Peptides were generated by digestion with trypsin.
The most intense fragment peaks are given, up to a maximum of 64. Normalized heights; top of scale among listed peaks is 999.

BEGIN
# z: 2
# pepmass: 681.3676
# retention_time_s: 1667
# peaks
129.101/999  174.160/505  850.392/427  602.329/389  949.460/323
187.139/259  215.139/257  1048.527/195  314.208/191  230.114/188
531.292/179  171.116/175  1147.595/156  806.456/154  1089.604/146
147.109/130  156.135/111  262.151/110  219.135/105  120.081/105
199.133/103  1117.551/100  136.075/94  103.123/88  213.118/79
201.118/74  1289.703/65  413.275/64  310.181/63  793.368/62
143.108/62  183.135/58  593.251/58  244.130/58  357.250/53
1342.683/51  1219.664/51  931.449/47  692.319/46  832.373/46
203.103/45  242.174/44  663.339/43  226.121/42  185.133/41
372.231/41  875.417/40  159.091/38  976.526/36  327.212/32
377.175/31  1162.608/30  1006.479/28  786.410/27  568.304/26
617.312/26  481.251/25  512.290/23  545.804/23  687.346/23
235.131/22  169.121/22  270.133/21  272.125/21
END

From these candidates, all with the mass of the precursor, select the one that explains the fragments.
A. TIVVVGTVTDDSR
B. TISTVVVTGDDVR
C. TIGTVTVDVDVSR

Answer A: TIVVVGTVTDDSR. Matched b and y ions: 12 for A, 2 for B and 3 for C.

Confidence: confident, 99%
Identified fragments: 262.151 = y2+ +SR; 377.175 = y3+ +D; 593.251 = y5+ +TD; 692.319 = y6+ +V; 793.368 = y7+ +T; 850.392 = y8+ +G; 949.460 = y9+ +V; 1048.527 = y10+ +V; 1147.595 = y11+ +V; 215.139 = b2+ +TI; 314.208 = b3+ +V; 413.275 = b4+ +V; 832.373 = y8-H2O+; 931.449 = y9-H2O+